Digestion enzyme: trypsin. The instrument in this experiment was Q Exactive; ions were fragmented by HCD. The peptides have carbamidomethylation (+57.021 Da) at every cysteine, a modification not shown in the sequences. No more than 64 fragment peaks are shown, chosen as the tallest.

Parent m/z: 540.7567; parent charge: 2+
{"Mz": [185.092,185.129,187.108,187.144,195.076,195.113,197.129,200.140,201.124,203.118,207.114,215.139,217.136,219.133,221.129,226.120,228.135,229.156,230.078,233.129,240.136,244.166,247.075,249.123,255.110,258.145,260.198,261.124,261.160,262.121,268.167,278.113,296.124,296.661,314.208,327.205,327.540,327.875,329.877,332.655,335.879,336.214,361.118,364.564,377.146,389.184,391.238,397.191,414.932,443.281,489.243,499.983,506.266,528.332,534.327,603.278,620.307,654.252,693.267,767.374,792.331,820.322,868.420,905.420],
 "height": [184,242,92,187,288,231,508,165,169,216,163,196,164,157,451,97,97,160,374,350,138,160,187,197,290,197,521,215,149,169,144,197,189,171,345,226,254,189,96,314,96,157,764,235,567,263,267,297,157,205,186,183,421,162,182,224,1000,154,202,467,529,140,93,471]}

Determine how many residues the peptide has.
It has 9 residues.

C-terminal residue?
K (lysine).

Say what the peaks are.
185.092 is a2, 195.076 is b2-H2O, 260.198 is y2, 296.124 is b3-H2O, 361.118 is int(NDM), 377.146 is int(FND), 391.238 is y3, 489.243 is y4-NH3, 506.266 is y4, 603.278 is y5-NH3, 620.307 is y5, 767.374 is y6, 868.420 is y7

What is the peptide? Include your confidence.
[Gln->pyro-Glu]-QTTFNDMIK - 99%

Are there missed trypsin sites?
No site was missed.

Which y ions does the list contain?
y2, y3, y4, y5, y6 and y7.

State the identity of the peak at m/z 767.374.
The peak at m/z 767.374 is assigned to y6, which represents the last 6 residues (FNDMIK), charge 1+.